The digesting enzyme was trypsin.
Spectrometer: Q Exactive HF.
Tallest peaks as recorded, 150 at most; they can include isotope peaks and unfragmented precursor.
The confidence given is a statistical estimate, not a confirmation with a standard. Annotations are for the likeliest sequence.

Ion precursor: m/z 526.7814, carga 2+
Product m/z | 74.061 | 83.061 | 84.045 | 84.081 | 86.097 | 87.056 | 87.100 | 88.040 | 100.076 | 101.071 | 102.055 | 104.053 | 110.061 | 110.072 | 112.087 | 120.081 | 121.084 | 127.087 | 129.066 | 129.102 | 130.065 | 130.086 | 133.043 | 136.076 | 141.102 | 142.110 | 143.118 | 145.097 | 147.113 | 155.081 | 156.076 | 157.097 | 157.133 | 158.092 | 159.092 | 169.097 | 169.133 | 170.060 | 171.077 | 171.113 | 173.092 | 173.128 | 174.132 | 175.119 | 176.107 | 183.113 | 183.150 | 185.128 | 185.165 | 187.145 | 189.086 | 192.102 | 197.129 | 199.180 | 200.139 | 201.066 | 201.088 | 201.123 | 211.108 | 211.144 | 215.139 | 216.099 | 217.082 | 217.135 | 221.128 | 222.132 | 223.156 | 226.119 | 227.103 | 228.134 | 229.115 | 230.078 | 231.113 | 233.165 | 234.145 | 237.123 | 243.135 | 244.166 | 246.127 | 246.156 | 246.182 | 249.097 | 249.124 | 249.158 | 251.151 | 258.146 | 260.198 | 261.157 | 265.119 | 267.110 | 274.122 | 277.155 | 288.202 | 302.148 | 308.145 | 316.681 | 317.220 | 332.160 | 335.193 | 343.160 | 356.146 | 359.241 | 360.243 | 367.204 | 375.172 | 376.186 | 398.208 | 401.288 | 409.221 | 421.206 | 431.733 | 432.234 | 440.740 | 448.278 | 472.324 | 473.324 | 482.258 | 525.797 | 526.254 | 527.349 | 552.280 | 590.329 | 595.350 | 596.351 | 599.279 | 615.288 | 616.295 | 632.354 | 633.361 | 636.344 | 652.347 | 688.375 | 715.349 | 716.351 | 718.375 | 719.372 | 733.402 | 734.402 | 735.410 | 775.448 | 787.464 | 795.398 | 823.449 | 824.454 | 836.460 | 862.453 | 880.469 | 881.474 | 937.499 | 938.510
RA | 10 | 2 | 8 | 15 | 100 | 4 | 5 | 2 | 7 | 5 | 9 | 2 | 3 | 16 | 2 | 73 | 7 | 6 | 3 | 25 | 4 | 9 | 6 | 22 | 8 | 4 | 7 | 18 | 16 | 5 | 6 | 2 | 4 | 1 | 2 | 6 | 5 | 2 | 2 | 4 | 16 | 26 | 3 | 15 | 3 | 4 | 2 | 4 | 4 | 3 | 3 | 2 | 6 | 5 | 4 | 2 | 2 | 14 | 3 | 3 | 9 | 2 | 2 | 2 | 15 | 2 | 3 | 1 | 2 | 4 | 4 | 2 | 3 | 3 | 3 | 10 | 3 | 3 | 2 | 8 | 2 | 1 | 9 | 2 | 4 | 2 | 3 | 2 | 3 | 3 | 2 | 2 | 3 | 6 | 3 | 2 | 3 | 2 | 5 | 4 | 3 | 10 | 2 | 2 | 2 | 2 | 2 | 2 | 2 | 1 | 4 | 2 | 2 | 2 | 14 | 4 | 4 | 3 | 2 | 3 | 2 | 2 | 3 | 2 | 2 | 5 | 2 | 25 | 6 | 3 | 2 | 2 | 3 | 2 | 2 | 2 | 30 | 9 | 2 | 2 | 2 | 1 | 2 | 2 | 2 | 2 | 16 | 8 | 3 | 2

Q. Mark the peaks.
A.
| m/z | ion |
|---|---|
| 175.119 | y1+ +R |
| 246.156 | y2+ +A |
| 359.241 | y3+ +I |
| 472.324 | y4+ +L |
| 632.354 | y5+ +C(cam) |
| 316.681 | y5++ |
| 733.402 | y6+ +T |
| 367.204 | y6++ |
| 880.469 | y7+ +F |
| 440.740 | y7++ |
| 173.092 | b2+ +AT |
| 421.206 | b4+ +FT |
| 158.092 | y1-NH3+ |
| 862.453 | y7-H2O+ |
| 431.733 | y7-H2O++ |
| 482.258 | y8-H2O++ |
| 155.081 | b2-H2O+ |
| 302.148 | b3-H2O+ |
| 145.097 | a2+ |
| 157.133 | IA-CO internal |
| 185.128 | IA internal |
| 221.128 | TF-CO internal |
| 231.113 | TF-H2O internal |
| 246.127 | C(cam)L-CO internal |
| 249.124 | TF internal |
| 274.122 | C(cam)L internal |
| 375.172 | TC(cam)L internal |
| 74.061 | immonium T |
| 86.097 | immonium L/I |
| 112.087 | immonium R-NH3 |
| 120.081 | immonium F |
| 133.043 | immonium C(cam) |
| 87.100 | immonium L/I iso1 |
| 121.084 | immonium F iso1 |
| 222.132 | TF-CO internal iso1 |
| 360.243 | y3+ iso1 |
| 432.234 | y7-H2O++ iso1 |
| 473.324 | y4+ iso1 |
| 633.361 | y5+ iso1 |
| 734.402 | y6+ iso1 |
| 735.410 | y6+ iso2 |
| 881.474 | y7+ iso1 |

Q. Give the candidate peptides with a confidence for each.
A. ATFTC(cam)LIAR - 99%

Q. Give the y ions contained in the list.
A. y1, y2, y3, y4, y5, y6 and y7.

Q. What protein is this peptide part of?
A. Phosphofurin acidic cluster sorting protein 2 (A0A7M7QGV9), residues 504 to 512 (other genes whose proteins hold it: 1).

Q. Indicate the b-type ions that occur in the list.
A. b2 and b4.

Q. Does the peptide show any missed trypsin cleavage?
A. No missed sites.